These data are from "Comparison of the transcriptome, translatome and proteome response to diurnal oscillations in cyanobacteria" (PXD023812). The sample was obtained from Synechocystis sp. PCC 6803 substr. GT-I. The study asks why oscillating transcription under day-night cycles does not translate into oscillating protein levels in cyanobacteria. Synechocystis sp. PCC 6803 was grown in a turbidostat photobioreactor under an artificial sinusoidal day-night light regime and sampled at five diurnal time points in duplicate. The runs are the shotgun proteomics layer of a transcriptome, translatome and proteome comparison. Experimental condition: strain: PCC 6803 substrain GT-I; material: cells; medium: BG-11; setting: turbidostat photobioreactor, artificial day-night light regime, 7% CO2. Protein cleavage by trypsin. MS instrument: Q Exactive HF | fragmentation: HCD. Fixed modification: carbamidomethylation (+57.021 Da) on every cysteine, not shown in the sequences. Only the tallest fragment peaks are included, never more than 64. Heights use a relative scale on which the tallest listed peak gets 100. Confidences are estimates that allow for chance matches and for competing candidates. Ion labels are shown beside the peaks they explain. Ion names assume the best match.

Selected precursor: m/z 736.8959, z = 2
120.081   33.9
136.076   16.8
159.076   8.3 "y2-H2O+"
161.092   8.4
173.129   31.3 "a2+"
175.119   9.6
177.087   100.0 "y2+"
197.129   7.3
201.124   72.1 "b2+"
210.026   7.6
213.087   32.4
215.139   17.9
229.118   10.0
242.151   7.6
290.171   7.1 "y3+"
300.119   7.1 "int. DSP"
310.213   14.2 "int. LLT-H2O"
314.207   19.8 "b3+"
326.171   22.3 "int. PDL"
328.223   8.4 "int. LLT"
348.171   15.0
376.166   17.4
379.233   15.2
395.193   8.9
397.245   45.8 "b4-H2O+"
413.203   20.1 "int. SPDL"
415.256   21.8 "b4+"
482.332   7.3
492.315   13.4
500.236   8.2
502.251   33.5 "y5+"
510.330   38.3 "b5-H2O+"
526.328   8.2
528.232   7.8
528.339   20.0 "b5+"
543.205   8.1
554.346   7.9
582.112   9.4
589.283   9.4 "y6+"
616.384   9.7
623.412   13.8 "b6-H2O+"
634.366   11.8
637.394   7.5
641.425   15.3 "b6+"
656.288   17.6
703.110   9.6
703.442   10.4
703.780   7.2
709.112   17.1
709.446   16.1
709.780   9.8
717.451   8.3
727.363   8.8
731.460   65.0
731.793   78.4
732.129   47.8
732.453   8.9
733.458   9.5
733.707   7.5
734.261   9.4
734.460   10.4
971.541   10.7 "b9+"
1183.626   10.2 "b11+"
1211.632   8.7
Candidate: SLLTLLQDSPDLSA
Assignment confidence: 99%
Calculated monoisotopic mass: 1471.7770 Da | Bond coverage: 9 of 13 | Source protein: ATP synthase subunit delta (atpH, P27180) | Observed mass: 1471.777 Da